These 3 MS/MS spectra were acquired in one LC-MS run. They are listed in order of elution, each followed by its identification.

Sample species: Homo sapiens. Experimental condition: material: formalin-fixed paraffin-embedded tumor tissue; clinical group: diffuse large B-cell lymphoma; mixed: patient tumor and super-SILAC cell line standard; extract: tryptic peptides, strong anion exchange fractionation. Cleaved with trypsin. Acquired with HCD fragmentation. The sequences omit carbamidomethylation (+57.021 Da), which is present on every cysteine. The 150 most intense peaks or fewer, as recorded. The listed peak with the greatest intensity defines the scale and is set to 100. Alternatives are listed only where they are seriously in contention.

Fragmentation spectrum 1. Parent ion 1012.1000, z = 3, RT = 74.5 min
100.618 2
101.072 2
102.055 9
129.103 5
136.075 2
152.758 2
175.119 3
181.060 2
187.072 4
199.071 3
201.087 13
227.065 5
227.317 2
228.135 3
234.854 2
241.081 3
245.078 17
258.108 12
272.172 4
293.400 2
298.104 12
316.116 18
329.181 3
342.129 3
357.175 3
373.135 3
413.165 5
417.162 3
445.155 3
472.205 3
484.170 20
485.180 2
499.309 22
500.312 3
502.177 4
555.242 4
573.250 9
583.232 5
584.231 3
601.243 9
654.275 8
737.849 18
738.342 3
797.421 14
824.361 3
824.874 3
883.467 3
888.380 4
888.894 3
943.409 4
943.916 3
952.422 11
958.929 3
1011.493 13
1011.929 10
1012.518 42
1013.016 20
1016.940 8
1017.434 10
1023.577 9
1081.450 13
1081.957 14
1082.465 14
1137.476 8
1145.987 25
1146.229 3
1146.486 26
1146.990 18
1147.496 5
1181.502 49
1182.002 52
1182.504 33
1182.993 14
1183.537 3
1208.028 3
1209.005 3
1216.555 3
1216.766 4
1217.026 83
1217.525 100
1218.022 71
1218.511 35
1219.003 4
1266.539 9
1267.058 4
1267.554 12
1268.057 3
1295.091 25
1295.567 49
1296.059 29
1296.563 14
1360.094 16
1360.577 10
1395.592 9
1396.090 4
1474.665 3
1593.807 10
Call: EDAEGVAAEEEQEGDSGEQETGATDARPR as its M+1 isotope
Reliability: 0.90
Mods: none | Theoretical neutral mass: 3032.2715 Da
Explained peaks:
ion	m/z
Q immonium	101.072
a1	102.055
y1	175.119
internal DA	187.072
internal AE	201.087
b2-H2O	227.065
internal GVA	228.135
b2	245.078
internal EQ	258.108
y2	272.172
b3-H2O	298.104
b3	316.116
internal AEGV	357.175
internal DAEG	373.135
a4	417.162
b4	445.155
b5-H2O	484.170
y4	499.309
y4 13C	500.312
b5	502.177
a6	573.250
b6-H2O	583.232
b6-H2O 13C	584.231
b6	601.243
b7-H2O	654.275
y14++	737.849
y17++	888.380
y18-H2O++	943.409
y18-H2O++ 13C	943.916
y18++	952.422
y19++	1016.940
y19++ 13C	1017.434
y20++	1081.450
y20++ 13C	1081.957
y20++ 13C2	1082.465
y21-NH3++	1137.476
y21++	1145.987
y21++ 13C	1146.486
y21++ 13C2	1146.990
y21++ 13C3	1147.496
y22++	1181.502
y22++ 13C	1182.002
y22++ 13C2	1182.504
y23-H2O++	1208.028
y23++	1217.026
y23++ 13C	1217.525
y23++ 13C2	1218.022
y24++	1266.539
y25++	1295.091
y14	1474.665

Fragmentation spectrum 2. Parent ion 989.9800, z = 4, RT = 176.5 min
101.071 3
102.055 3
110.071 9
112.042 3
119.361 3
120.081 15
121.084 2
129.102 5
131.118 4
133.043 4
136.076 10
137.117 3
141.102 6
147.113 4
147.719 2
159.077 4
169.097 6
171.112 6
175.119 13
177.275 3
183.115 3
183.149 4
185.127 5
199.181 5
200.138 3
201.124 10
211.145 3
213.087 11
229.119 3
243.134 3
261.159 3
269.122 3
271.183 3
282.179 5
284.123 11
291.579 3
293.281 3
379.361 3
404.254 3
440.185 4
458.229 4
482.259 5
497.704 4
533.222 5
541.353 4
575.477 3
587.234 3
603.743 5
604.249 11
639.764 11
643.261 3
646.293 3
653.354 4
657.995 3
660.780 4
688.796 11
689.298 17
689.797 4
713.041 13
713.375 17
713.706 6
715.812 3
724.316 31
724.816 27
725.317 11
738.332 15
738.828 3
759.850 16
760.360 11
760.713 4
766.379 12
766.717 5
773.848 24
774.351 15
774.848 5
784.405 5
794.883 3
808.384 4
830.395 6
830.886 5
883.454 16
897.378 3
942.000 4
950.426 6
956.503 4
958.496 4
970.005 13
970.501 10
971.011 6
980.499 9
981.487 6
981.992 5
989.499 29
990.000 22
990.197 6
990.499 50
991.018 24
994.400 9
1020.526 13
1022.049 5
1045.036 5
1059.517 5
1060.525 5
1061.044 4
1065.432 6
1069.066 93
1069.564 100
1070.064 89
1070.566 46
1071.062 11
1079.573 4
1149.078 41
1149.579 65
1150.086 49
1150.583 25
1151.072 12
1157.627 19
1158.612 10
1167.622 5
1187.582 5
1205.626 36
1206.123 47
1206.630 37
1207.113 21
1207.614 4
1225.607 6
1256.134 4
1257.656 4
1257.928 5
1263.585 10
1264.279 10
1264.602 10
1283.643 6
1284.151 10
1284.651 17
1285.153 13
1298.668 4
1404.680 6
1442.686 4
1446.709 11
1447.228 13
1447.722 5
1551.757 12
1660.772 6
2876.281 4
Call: APDAGGCLHADPDLGVLCPTGCQLQEALLQQERPIR as its M+1 isotope
Reliability: 0.90
Mods: only the fixed ones | Theoretical neutral mass: 3954.9139 Da
Explained peaks:
ion	m/z
Q immonium	101.071
E immonium	102.055
H immonium	110.071
C(cam) immonium	133.043
a2	141.102
b2	169.097
y1	175.119
y4++	271.183
b3	284.123
b9++	440.185
internal PDLGV	482.259
b11++	533.222
y4	541.353
y18+++	713.041
y18+++ 13C	713.375
y18+++ 13C2	713.706
b15++	724.316
b15++ 13C	724.816
b15++ 13C2	725.317
y19+++	766.379
y19+++ 13C	766.717
b16++	773.848
b16++ 13C	774.351
b16++ 13C2	774.848
b17++	830.395
b10	950.426
y16++	970.005
y16++ 13C	970.501
y16++ 13C2	971.011
y17++	1020.526
y18-NH3++	1060.525
b11	1065.432
y18++	1069.066
y18++ 13C	1069.564
y18++ 13C2	1070.064
y18++ 13C3	1070.566
y19++	1149.078
y19++ 13C	1149.579
y19++ 13C2	1150.086
y19++ 13C3	1150.583
y20++	1205.626
y20++ 13C	1206.123
y20++ 13C2	1206.630
y22++	1283.643
y22++ 13C	1284.151
y22++ 13C2	1284.651
y22++ 13C3	1285.153

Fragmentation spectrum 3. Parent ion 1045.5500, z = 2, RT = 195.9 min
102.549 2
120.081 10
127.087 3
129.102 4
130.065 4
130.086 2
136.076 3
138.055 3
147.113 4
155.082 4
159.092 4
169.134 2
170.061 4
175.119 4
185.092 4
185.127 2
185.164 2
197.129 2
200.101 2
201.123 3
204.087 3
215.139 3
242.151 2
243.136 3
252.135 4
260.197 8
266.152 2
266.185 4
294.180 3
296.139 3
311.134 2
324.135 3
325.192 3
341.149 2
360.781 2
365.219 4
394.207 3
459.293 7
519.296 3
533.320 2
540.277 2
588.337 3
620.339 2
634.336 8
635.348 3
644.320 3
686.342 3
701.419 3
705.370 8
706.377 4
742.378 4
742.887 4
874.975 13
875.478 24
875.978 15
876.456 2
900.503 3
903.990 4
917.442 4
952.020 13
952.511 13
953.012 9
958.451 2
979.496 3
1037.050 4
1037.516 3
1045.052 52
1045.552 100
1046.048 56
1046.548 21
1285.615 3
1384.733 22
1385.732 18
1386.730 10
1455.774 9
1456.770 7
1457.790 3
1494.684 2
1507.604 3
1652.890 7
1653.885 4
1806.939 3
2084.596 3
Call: WPGPPVAPDQLETLEAQLK as its M+1 isotope
Reliability: 0.90
Mods: none | Theoretical neutral mass: 2088.0892 Da
Explained peaks:
ion	m/z
y1-H2O	129.102
y1-NH3	130.086
y1	147.113
W immonium	159.092
internal PGP	252.135
y2	260.197
internal PPV	294.180
internal PPVA	365.219
y4	459.293
internal PGPPVA	519.296
y5	588.337
b6	634.336
y6	701.419
b7	705.370
b7 13C	706.377
y16++	874.975
y16++ 13C	875.478
y16++ 13C2	875.978
b9	917.442
y18++	952.020
p++	1045.052
p++ 13C	1045.552
p++ 13C2	1046.048
p++ 13C3	1046.548
y12	1384.733
y12 13C	1385.732
y12 13C2	1386.730
y13	1455.774
y13 13C	1456.770